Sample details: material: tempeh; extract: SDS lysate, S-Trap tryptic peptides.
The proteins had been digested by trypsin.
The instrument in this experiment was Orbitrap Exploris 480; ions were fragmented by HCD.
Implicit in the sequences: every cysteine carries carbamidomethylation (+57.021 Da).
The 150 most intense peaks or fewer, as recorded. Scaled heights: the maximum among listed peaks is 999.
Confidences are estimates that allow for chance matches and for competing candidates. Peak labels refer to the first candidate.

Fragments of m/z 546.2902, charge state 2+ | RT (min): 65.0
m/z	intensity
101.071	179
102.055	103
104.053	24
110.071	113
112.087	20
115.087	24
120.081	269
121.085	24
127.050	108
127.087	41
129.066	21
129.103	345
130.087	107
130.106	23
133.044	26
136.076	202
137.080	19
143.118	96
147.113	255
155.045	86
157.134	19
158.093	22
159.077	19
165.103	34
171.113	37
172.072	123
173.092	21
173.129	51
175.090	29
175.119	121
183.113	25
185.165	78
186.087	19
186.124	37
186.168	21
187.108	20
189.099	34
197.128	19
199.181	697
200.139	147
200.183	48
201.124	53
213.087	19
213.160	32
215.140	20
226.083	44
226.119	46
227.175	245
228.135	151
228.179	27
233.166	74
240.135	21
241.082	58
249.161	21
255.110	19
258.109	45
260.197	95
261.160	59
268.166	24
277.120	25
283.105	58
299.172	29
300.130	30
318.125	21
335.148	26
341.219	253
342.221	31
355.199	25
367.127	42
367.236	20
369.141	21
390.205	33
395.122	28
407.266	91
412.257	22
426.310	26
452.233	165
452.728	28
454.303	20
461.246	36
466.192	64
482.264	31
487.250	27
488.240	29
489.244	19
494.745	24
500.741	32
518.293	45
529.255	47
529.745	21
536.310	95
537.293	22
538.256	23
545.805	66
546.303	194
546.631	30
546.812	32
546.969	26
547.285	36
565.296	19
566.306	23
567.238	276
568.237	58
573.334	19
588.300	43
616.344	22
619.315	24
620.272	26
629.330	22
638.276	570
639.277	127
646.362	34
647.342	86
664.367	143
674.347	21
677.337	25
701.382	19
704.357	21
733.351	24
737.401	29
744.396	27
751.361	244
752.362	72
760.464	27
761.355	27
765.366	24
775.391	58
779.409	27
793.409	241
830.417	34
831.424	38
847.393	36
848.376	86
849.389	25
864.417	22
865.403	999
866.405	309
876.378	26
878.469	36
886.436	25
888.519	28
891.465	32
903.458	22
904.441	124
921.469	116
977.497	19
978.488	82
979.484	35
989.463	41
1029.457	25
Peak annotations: 175.119 = y1 | 335.148 = y2 | 466.192 = y3 | 567.238 = y4 | 638.276 = y5 | 751.361 = y6 | 865.403 = y7 | 978.488 = y8 | 227.175 = b2 | 341.219 = b3 | 454.303 = b4 | 158.093 = y1-NH3 | 318.125 = y2-NH3 | 620.272 = y5-H2O | 733.351 = y6-H2O | 847.393 = y7-H2O | 848.376 = y7-NH3 | 199.181 = a2 | 426.310 = a4 | 173.092 = internal AT | 200.139 = internal IN-CO | 228.135 = internal IN | 299.172 = internal NLA | 412.257 = internal INLA | 104.053 = imm(M) | 112.087 = imm(R-NH3) | 133.044 = imm(C(cam)) | 200.183 = a2 isotope | 228.179 = b2 isotope | 342.221 = b3 isotope | 568.237 = y4 isotope | 639.277 = y5 isotope | 752.362 = y6 isotope | 866.405 = y7 isotope | 979.484 = y8 isotope
Matches:
1. LINLATMCR | secure
Mods: only the fixed ones; Calculated monoisotopic mass: 1090.5627 Da; Precursor mass error: +2.9 ppm; Bond coverage: 8 of 8; Termini: one end was not made by the enzyme; Residues the ladder does not order: none